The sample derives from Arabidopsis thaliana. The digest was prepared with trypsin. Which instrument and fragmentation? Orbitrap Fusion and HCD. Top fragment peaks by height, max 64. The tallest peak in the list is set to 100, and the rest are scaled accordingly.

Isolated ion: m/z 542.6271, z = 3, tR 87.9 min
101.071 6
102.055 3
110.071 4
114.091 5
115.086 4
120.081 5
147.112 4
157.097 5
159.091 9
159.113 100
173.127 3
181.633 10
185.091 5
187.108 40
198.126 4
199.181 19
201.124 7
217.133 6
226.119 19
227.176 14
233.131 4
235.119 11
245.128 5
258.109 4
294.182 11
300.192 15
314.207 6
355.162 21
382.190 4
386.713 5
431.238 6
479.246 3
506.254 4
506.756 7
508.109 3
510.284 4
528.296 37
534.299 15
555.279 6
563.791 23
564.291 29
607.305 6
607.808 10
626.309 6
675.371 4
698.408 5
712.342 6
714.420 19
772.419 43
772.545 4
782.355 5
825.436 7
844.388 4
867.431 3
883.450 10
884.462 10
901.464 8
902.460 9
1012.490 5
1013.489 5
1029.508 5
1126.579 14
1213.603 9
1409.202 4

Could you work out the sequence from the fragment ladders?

Neutral mass 1624.859 Da (precursor m/z 542.6271, 3+).

We read the y series from the C-terminus, starting from water plus a proton (19.018):
y1 147.112: +128.094 = K
y2 294.182: +147.070 = F
y3 431.238: +137.056 = H
y4 528.296: +97.058 = P
y5 675.371: +147.075 = F
y6 772.419: +97.048 = P
y7 901.464: +129.045 = E
y8 1029.508: +128.044 = Q
y9 1126.579: +97.071 = P
y10 1213.603: +87.024 = S
Gap from the last y ion to MH+: 412.26 = a stretch that the mass alone does not identify

The b ladder begins at 1.007 (a proton) and is read from the N-terminus:
b2 187.108: +186.101 = possibly S + V (order not shown)
b3 300.192: +113.084 = L/I

Joining the ladders at b 300.192 and y 1213.603: 113.08 = L/I

From these steps alone: (186.101 Da)LLSPQEPFPHFK. Any L could be I.

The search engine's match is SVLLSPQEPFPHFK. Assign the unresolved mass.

186.101 = SV (calculated 186.100)
Peptide mass: 1624.861 Da (calculated).

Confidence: firm, 99%
Explained peaks: 159.113 a2 | 772.419 y6 | 187.108 b2 | 528.296 y4 | 564.291 y9 2+ M+1 | 563.791 y9 2+ | 355.162 PQE internal | 226.119 PQ internal | 199.181 LL-CO internal | 300.192 b3 | 1126.579 y9 | 227.176 LL internal | 294.182 y2 | 235.119 PH internal | 883.450 y7-H2O | 902.460 y7 M+1 | 1213.603 y10 | 901.464 y7 | 506.756 y8-NH3 2+ | 201.124 LS internal | 101.071 immonium Q | 217.133 PF-CO internal | 607.305 y10 2+ | 314.207 LLS internal | 431.238 y3 | 555.279 y9-NH3 2+ | 626.309 PFPHF internal | 185.091 SP internal | 1013.489 y8-NH3 M+1 | 120.081 immonium F | 245.128 PF internal | 157.097 SP-CO internal | 1012.490 y8-NH3 | 386.713 y6 2+ | 1029.508 y8 | 258.109 QE internal | 147.112 y1 | 382.190 FPH internal | 675.371 y5 | 510.284 y4-H2O | 110.071 immonium H | 198.126 PQ-CO internal | 506.254 y8-H2O 2+ | 102.055 immonium E | 173.127 LS-CO internal